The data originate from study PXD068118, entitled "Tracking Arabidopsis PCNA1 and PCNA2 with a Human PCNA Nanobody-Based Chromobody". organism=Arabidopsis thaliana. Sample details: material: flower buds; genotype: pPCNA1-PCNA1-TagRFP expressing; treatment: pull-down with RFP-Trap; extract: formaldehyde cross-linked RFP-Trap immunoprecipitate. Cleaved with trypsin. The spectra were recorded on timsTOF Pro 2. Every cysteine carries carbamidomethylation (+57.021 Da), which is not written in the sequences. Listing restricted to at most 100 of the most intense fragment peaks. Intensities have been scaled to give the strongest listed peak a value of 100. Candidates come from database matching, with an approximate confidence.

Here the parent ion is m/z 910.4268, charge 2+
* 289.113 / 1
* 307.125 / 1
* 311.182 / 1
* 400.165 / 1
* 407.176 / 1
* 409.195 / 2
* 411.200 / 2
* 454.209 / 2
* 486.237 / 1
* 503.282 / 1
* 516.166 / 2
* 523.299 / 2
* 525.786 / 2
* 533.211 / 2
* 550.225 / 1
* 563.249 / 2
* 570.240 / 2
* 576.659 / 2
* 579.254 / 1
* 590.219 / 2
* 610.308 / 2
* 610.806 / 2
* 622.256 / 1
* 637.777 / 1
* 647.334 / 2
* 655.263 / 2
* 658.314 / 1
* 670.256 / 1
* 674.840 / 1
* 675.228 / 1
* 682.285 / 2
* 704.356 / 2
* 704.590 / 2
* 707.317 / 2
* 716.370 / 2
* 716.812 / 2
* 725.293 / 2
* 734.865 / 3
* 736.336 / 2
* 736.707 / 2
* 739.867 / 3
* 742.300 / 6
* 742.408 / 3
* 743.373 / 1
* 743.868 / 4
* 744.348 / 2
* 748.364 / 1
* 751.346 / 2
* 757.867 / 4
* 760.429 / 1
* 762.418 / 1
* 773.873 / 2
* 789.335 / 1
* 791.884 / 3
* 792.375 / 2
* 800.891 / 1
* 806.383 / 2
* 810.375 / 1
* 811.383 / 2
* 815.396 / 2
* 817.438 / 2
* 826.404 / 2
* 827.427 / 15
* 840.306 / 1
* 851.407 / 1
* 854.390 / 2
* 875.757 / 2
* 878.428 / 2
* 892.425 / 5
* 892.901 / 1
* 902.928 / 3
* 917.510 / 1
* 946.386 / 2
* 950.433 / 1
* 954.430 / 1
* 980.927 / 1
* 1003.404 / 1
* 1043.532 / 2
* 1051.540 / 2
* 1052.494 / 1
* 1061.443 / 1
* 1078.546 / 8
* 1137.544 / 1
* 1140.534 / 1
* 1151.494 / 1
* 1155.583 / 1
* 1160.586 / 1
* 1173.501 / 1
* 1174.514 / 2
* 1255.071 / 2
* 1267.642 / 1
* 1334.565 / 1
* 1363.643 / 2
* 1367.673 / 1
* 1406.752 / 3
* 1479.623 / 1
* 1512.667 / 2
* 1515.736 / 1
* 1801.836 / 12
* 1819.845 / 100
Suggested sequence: ISSSKGSLGGGFSSGGFSGGS
Conf.: very likely
Formula: C76H118N22O30; Explained intensity: 47%; Backbone bonds with an ion: 10 of 20; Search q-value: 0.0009; From protein: Keratin, type I cytoskeletal 10 (KRT10, P13645); Position in protein: 36-56; Protein's organism: Homo sapiens; Specificity: one end was not made by the enzyme
Labelled peaks:
- 289.113: y4-H2O
- 307.125: y4
- 503.282: b5
- 550.225: y7-H2O
- 647.334: b7
- 655.263: y8
- 674.840: b16-H2O²⁺
- 742.300: y9
- 742.408: b8-H2O
- 748.364: b17-H2O²⁺
- 760.429: b8
- 791.884: b18-H2O²⁺
- 792.375: b18-NH3²⁺
- 800.891: b18²⁺
- 810.375: y19²⁺
- 817.438: b9
- 946.386: y11
- 1003.404: y12
- 1078.546: b12
- 1173.501: y14
- 1174.514: y14 M+1
- 1819.845: precursor